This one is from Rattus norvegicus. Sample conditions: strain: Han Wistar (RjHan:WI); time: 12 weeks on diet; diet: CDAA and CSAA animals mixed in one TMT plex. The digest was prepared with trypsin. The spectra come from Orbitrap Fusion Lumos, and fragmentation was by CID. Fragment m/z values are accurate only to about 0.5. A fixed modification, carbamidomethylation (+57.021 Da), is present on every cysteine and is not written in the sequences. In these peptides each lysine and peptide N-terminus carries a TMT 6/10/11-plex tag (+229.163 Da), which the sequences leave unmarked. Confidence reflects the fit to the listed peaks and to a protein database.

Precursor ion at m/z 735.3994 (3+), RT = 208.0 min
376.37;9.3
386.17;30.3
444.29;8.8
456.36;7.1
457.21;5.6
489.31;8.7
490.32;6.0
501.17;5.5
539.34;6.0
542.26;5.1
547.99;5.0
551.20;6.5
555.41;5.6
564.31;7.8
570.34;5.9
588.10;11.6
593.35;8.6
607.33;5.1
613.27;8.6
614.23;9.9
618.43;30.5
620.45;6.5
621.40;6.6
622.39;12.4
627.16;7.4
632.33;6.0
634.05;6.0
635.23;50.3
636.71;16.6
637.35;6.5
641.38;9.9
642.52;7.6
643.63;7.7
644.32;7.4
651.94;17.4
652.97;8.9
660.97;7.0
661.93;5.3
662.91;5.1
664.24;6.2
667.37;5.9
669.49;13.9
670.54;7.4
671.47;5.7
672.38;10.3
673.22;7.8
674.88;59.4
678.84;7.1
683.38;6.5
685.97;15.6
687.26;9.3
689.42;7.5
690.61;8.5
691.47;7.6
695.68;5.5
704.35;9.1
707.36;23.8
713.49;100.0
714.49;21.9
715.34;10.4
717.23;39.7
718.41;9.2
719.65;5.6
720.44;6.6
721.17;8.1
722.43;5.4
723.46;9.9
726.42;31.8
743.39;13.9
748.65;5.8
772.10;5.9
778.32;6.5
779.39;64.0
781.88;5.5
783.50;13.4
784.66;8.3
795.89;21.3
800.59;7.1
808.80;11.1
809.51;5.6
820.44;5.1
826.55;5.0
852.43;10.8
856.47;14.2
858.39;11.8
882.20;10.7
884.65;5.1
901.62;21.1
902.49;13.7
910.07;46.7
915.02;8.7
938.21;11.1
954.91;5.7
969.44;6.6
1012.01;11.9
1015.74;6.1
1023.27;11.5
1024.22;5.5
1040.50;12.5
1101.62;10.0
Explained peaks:
ion	m/z
y12 2+	713.49
b5	779.39
b10 2+	674.88
b14 2+	910.07
b9 2+	618.43
y3	386.17
b12 2+	795.89
y7	856.47
y6	743.39
b6-H2O	858.39
b13 2+	852.43
y5	614.23
b3	593.35
b2	456.36
y8	969.44
y4	501.17
Match: ILHGEPPFDLIELDPNR
Conf.: high
Next best: nothing close
Mods: only the fixed ones | Molecular formula: C98[13C]4H159N24[15N]O29 | Monoisotopic mass: 2203.1840 Da | Matched intensity: 35% | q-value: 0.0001 | Protein's organism: Rattus norvegicus | Stretches of unproven order: I1-L2, G4-E5, P6-D9, P15-R17